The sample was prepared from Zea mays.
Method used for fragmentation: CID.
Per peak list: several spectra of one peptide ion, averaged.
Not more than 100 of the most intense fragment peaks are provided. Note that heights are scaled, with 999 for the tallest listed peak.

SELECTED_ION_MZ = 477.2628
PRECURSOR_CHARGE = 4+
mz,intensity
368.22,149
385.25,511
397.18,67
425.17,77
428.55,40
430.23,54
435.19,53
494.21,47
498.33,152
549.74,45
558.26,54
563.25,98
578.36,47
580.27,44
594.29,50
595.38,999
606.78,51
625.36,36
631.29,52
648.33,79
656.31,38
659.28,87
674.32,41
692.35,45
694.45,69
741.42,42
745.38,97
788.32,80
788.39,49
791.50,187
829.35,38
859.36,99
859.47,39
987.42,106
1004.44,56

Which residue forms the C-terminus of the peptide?
Arginine, R.

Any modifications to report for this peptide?
Negative.

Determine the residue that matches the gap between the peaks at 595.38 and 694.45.
The spacing comes out at 99.07. That corresponds to valine (V), residue mass 99.07.

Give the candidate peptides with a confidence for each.
GTEHPHEAQKPVPLPIR
Reliability: 99%

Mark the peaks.
385.25 y3 +PIR
498.33 y4 +L
595.38 y5 +P
694.45 y6 +V
791.50 y7 +P
741.42 y13^2
425.17 b4
659.28 b6 +PH
788.32 b7 +E
859.36 b8 +A
987.42 b9 +Q
494.21 b9^2
558.26 b10^2 +K
606.78 b11^2 +P
656.31 b12^2 +V
368.22 y3-NH3
578.36 y5-NH3
549.74 b10-NH3^2
397.18 a4
631.29 a6
435.19 internal-PHEA
563.25 internal-PHEAQ

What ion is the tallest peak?
You are looking at y5 at m/z 595.38, which corresponds to the last 5 residues (PLPIR), charge 1+.